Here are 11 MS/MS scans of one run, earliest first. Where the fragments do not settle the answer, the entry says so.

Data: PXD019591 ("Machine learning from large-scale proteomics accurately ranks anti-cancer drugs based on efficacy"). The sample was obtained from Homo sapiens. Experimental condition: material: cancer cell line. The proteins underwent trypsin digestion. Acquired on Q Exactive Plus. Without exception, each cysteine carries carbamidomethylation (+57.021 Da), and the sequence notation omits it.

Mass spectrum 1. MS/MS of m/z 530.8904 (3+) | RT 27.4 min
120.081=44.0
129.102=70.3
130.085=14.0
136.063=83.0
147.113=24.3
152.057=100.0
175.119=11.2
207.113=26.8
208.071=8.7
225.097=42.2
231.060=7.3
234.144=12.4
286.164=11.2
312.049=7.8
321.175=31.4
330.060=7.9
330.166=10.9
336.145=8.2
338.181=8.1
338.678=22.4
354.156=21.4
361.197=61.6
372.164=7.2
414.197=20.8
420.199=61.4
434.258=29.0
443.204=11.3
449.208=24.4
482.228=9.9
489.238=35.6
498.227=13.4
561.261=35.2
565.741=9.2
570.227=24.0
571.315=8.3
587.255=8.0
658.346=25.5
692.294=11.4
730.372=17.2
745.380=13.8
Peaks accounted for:
147.113	y1
234.144	y2
321.175	y3
434.258	y4
571.315	y5
286.164	y5^2
658.346	y6
745.380	y7
372.164	b3
129.102	y1-H2O
130.085	y1-NH3
489.238	y9-H3PO4^2
561.261	y11-H3PO4^2
354.156	b3-H2O
207.113	a2
498.227	precursor-H3PO4^3
338.181	int. SHI
120.081	imm F
ID: FSHSGS(+79.97)YSSHISSK (0.65) / FSHS(+79.97)GSYSSHISSK (0.30)
Positional isomers that this scan does not fully resolve.
Precursor neutral mass: 1589.649 Da

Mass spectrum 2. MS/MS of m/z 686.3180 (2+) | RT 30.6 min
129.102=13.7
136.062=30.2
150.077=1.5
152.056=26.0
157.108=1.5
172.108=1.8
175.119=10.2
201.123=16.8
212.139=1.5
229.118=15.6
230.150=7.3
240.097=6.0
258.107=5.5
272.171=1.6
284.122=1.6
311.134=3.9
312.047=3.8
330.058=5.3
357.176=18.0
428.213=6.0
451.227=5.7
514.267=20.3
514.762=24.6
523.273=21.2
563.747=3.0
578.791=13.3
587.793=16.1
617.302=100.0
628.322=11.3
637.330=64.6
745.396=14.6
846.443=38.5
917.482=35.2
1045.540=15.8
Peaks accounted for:
175.119	y1
451.227	y3
229.118	b2
357.176	b3
428.213	b4
157.108	y1-H2O
617.302	y5-H3PO4
745.396	y6-H3PO4
846.443	y7-H3PO4
917.482	y8-H3PO4
1045.540	y9-H3PO4
523.273	y9-H3PO4^2
563.747	y9-NH3^2
587.793	y10-H3PO4^2
201.123	a2
637.330	precursor-H3PO4^2
212.139	int. TK-H2O
230.150	int. TK
240.097	int. EQ-H2O
258.107	int. EQ
ID: VEQATKPS(+79.97)FER (0.99)
Molecular formula: C56H91N16O22P
Protein's organism: Homo sapiens
Precursor neutral mass: 1370.621 Da

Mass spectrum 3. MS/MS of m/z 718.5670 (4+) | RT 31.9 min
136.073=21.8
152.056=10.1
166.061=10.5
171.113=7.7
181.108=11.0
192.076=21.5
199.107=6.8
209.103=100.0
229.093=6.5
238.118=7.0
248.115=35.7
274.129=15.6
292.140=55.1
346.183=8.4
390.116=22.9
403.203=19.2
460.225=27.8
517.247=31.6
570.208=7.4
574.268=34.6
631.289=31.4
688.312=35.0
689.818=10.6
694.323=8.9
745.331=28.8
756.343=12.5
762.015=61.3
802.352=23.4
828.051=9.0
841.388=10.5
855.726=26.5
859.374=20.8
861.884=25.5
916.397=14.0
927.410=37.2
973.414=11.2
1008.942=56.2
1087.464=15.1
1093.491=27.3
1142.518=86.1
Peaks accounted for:
346.183	y4
403.203	y5
460.225	y6
517.247	y7
574.268	y8
631.289	y9
688.312	y10
745.331	y11
802.352	y12
859.374	y13
916.397	y14
973.414	y15
1087.464	y17
861.884	y23^2
927.410	y24^2
1008.942	y25^2
1142.518	y28^2
762.015	y28^3
828.051	y30^3
209.103	b2
390.116	b3
292.140	b3-H3PO4
570.208	b5-H2O
181.108	a2
171.113	int. GI
199.107	int. PT
229.093	int. GGGG
ID: AHT(+79.97)PTPGIYMGRPTHSGGGGGGGGGGGGGGGGR (0.99)
Molecular formula: C113H176N43O42PS
Protein's organism: Homo sapiens
Precursor neutral mass: 2870.239 Da

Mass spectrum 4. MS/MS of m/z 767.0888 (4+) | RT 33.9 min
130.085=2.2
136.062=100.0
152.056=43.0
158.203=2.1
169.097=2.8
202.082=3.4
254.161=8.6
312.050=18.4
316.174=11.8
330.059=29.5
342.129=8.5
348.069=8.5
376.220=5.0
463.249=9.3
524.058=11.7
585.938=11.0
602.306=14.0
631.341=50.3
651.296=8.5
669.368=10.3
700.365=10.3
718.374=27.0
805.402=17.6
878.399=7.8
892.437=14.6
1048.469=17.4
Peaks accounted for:
376.220	y4
463.249	y5
631.341	y7
316.174	y7^2
718.374	y8
805.402	y9
892.437	y10
254.161	b2
130.085	y1-NH3
700.365	y8-H2O
ID: RPT(+79.97)PTFHSSRTS(+79.97)LAGDTSNSSSPASTGAK (0.10) / RPT(+79.97)PTFHS(+79.97)SRTSLAGDTSNSSSPASTGAK (0.10) / RPT(+79.97)PTFHSS(+79.97)RTSLAGDTSNSSSPASTGAK (0.10) / RPT(+79.97)PTFHSSRTSLAGDTS(+79.97)NSSSPASTGAK (0.10)
Positional isomers that this scan does not fully resolve.
Precursor neutral mass: 3064.326 Da

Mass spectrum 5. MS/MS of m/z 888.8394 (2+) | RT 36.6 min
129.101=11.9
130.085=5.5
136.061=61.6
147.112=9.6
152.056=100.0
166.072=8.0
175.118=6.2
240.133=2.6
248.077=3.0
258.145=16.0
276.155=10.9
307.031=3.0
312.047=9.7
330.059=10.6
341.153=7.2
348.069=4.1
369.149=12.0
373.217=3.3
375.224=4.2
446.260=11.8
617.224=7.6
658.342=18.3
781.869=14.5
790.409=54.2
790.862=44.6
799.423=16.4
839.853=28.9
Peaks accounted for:
147.112	y1
276.155	y2
375.224	y3
446.260	y4
658.342	y6
369.149	b4
129.101	y1-H2O
130.085	y1-NH3
258.145	y2-H2O
617.224	b12-H3PO4^2
341.153	a4
839.853	precursor-H3PO4^2
ID: SSGHS(+79.97)SSELS(+79.97)PDAVEK (0.25) / SSGHSSS(+79.97)ELS(+79.97)PDAVEK (0.15) / SSGHSS(+79.97)SELS(+79.97)PDAVEK (0.15) / SSGHS(+79.97)S(+79.97)SELSPDAVEK (0.10)
Positional isomers that this scan does not fully resolve.
Precursor neutral mass: 1775.664 Da

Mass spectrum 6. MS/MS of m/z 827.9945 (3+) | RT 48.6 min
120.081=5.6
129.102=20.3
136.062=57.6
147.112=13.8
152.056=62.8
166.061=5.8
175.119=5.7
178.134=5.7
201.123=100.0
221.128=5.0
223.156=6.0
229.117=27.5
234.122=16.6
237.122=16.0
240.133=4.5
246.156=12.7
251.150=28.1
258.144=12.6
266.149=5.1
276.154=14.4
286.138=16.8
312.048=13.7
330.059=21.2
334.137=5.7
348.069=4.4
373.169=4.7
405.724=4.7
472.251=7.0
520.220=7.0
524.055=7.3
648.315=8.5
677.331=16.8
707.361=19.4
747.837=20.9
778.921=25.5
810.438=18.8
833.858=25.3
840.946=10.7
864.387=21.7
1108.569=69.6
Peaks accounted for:
147.112	y1
276.154	y2
520.220	y4
648.315	y5
864.387	y7
229.117	b2
286.138	b3
373.169	b4
129.102	y1-H2O
833.858	y15-H3PO4^2
201.123	a2
258.144	a3
120.081	imm F
ID: DLGSTEDGDGT(+79.97)DDFLTDKEDEK (0.85)
Molecular formula: C97H149N24O50P
Protein's organism: Homo sapiens
Precursor neutral mass: 2480.962 Da

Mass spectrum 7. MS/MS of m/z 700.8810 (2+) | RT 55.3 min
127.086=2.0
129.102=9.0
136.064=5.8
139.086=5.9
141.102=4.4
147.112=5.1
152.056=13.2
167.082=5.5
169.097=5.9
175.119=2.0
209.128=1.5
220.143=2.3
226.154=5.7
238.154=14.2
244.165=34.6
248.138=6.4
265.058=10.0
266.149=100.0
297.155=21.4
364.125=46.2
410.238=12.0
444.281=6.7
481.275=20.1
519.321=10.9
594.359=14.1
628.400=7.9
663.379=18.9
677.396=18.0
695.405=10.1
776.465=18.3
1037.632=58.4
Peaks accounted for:
147.112	y1
244.165	y2
444.281	y4
628.400	y6
1037.632	y10
519.321	y10^2
265.058	b2
364.125	b3
129.102	y1-H2O
226.154	y2-H2O
167.082	b2-H3PO4
266.149	b3-H3PO4
141.102	int. PA-CO
169.097	int. PA
297.155	int. PAQ
410.238	int. PAQI
481.275	int. PAQIA
594.359	int. PAQIAI
ID: S(+79.97)PVPAQIAITVPK (0.99)
Molecular formula: C61H106N15O20P
Protein's organism: Homo sapiens
Precursor neutral mass: 1399.747 Da

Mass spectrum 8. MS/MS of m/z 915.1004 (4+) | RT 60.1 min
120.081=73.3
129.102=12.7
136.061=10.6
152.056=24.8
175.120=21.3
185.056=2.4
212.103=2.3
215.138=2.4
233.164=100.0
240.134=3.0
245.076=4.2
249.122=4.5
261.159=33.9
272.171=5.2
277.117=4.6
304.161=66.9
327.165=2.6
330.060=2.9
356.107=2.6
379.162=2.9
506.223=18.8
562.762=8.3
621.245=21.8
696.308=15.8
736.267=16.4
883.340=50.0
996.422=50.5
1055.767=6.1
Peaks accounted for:
175.120	y1
304.161	y2
506.223	y4
621.245	y5
736.267	y6
883.340	y7
996.422	y8
562.762	y9^2
261.159	b2
233.164	a2
245.076	int. ED
249.122	int. FE-CO
277.117	int. FE
120.081	imm F
ID: LFEDDDS(+79.97)NEKLFDEEEDS(+79.97)SEKLFDDSDER (0.35) / LFEDDDS(+79.97)NEKLFDEEEDSS(+79.97)EKLFDDSDER (0.30) / LFEDDDSNEKLFDEEEDS(+79.97)S(+79.97)EKLFDDSDER (0.20)
Positional isomers that this scan does not fully resolve.
Protein's organism: Homo sapiens
Precursor neutral mass: 3656.372 Da

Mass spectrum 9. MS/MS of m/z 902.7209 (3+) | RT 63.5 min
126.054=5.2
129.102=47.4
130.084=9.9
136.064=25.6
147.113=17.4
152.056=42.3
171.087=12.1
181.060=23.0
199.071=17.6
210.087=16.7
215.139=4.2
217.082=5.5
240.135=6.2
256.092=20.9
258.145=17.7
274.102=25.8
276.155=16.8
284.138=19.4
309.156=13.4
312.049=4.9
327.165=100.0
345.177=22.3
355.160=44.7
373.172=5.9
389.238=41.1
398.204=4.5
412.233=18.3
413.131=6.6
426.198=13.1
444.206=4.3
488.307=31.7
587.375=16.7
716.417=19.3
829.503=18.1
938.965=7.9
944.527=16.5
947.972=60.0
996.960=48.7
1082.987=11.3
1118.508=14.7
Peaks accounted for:
147.113	y1
276.155	y2
389.238	y3
488.307	y4
587.375	y5
716.417	y6
829.503	y7
944.527	y8
217.082	b2
274.102	b3
373.172	b4
444.206	b5
129.102	y1-H2O
130.084	y1-NH3
258.145	y2-H2O
996.960	y16-H3PO4^2
1082.987	y18-H3PO4^2
1118.508	y19-H3PO4^2
199.071	b2-H2O
256.092	b3-H2O
355.160	b4-H2O
426.198	b5-H2O
345.177	a4
284.138	int. PW
412.233	int. PWK
ID: ESGVAGDPWKEET(+79.97)DT(+79.97)DLEVVLEK (0.99)
Molecular formula: C110H174N26O49P2
Protein's organism: Homo sapiens
Precursor neutral mass: 2705.141 Da

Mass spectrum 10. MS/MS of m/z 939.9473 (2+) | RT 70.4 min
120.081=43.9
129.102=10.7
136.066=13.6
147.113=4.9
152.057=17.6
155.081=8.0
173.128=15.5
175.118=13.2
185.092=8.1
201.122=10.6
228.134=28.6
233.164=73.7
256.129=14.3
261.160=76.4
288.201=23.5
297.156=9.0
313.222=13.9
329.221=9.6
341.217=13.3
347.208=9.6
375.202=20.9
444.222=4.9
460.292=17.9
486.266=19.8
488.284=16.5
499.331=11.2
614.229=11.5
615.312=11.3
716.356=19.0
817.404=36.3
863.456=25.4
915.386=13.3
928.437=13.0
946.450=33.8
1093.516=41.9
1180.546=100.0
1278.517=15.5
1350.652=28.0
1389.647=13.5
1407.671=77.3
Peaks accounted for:
175.118	y1
288.201	y2
915.386	y7
1278.517	y10
261.160	b2
488.284	b5
486.266	y4-H3PO4
615.312	y5-H3PO4
716.356	y6-H3PO4
817.404	y7-H3PO4
946.450	y8-H3PO4
1093.516	y9-H3PO4
1180.546	y10-H3PO4
1350.652	y12-H3PO4
1407.671	y13-H3PO4
233.164	a2
460.292	a5
173.128	int. LS-CO
201.122	int. LS
228.134	int. IGG
341.217	int. IGGL
375.202	int. FIGG
120.081	imm F
ID: LFIGGLSFETTEES(+79.97)LR (0.98)
Molecular formula: C81H128N19O30P
Protein's organism: Homo sapiens
Precursor neutral mass: 1877.880 Da

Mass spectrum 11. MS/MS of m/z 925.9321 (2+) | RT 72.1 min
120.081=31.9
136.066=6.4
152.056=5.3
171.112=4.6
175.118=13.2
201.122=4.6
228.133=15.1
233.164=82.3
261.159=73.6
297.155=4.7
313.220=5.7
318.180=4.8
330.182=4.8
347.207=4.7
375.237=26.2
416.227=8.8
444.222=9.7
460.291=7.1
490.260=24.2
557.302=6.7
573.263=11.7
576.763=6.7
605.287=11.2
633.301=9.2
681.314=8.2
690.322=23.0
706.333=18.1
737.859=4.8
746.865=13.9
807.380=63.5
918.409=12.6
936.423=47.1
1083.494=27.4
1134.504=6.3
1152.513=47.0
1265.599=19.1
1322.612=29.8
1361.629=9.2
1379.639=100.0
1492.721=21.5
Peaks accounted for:
175.118	y1
375.237	y3
490.260	y4
605.287	y5
706.333	y6
807.380	y7
936.423	y8
1083.494	y9
261.159	b2
918.409	y8-H2O
1152.513	y10-H3PO4
576.763	y10-H3PO4^2
1265.599	y11-H3PO4
633.301	y11-H3PO4^2
1322.612	y12-H3PO4
1379.639	y13-H3PO4
690.322	y13-H3PO4^2
1492.721	y14-H3PO4
746.865	y14-H3PO4^2
233.164	a2
171.112	int. IG
201.122	int. SL
228.133	int. IGG
318.180	int. FIG
120.081	imm F
ID: LFIGGLS(+79.97)FETTDDSLR (0.99)
Molecular formula: C79H124N19O30P
Protein's organism: Homo sapiens
Precursor neutral mass: 1849.850 Da